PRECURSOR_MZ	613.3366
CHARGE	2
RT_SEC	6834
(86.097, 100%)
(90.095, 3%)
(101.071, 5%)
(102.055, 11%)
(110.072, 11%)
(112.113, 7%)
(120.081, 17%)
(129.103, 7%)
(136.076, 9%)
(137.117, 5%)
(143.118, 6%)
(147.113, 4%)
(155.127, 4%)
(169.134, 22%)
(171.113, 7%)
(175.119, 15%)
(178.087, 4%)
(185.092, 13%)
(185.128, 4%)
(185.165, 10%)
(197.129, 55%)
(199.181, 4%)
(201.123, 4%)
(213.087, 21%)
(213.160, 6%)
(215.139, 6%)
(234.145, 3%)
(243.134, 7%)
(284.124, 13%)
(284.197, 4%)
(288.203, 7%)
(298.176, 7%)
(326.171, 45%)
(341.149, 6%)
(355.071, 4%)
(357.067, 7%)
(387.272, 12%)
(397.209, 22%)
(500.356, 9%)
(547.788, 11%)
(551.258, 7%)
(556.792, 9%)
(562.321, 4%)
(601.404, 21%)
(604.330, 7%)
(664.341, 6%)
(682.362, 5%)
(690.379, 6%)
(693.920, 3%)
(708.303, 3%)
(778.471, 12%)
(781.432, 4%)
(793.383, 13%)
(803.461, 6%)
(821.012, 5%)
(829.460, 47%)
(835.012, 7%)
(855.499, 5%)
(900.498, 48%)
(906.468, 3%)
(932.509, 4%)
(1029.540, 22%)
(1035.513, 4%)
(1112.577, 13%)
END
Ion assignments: no assignments
Interpretation: unidentified
Observed mass: 1224.659 Da

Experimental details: Sample species: Drosophila melanogaster. Conditions of this sample: strain: S2R+; material: cells; silac mix: Hakai knockdown (heavy) vs lacZ control knockdown (light), forward. The protease here was trypsin. Spectra were acquired by HCD fragmentation; the instrument was Q Exactive Plus.